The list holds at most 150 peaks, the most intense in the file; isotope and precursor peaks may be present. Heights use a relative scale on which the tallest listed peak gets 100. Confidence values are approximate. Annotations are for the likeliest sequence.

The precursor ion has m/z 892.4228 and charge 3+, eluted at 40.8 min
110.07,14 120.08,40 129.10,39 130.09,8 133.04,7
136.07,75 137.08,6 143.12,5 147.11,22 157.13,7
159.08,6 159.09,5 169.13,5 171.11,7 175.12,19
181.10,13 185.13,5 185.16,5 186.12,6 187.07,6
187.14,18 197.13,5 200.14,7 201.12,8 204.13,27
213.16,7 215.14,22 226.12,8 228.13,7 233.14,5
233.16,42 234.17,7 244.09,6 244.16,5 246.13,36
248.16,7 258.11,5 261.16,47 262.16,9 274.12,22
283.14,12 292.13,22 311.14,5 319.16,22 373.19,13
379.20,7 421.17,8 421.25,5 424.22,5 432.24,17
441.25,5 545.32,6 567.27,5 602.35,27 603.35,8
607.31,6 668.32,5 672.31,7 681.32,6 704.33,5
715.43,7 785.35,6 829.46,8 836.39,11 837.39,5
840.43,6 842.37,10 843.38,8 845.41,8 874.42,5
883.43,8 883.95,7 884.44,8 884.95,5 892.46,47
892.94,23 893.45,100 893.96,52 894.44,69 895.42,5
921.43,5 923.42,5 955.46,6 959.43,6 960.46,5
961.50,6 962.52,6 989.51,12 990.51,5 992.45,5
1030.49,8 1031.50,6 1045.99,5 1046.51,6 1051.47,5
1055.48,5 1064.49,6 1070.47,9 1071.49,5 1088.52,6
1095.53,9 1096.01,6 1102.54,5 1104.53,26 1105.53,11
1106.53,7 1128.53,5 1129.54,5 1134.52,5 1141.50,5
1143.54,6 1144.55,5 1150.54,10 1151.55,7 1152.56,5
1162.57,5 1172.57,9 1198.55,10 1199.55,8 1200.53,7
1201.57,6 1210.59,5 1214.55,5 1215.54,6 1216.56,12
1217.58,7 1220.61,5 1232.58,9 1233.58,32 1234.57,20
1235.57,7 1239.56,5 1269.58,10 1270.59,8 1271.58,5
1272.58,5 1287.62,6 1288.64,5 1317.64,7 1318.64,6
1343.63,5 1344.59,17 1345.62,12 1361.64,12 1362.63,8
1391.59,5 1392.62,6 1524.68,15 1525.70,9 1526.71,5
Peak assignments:
| m/z | ion |
|---|---|
| 147.11 | y1 |
| 248.16 | y2 |
| 379.20 | y3 |
| 567.27 | y5 |
| 785.35 | y7 |
| 842.37 | y8 |
| 955.46 | y9 |
| 1070.47 | y10 |
| 1141.50 | y11 |
| 1198.55 | y12 |
| 1269.58 | y13 |
| 923.42 | y18^2 |
| 1201.57 | y24^2 |
| 274.12 | b2 |
| 373.19 | b3 |
| 1214.55 | b24^2 |
| 129.10 | y1-H2O |
| 130.09 | y1-NH3 |
| 181.10 | y3-H2O^2 |
| 1143.54 | b11-NH3 |
| 1045.99 | b21-H2O^2 |
| 133.04 | a1 |
| 246.13 | a2 |
| 228.13 | int(VAG) |
| 244.09 | int(GEG) |
| 120.08 | immonium F |
| 843.38 | y8 13C |
| 1071.49 | y10 13C |
| 1144.55 | b11-NH3 13C |
| 1199.55 | y12 13C |
| 1270.59 | y13 13C |
Call: C[+57.0215]IVLTGEGDKSFVAGADIGSMSTMTK, probability 90%
Formula: C112H187N29O40S3
Calculated monoisotopic mass: 2674.2652 Da
Precursor mass error: -7.0 ppm
Matched intensity: 20%
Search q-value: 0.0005
Residues whose order the peaks leave open: C1-I2, L4-G8, D9-V13, S20-M21, S22-T23

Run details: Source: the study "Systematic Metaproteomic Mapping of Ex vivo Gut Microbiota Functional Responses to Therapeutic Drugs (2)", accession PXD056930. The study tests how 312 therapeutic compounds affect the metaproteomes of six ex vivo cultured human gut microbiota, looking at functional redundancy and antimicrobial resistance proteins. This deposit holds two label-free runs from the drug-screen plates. The sample: organism: human gut metagenome; material: feces (ex vivo cultured gut microbiota). Protease used: trypsin. Fragmentation: HCD; instrument: Orbitrap Exploris 480.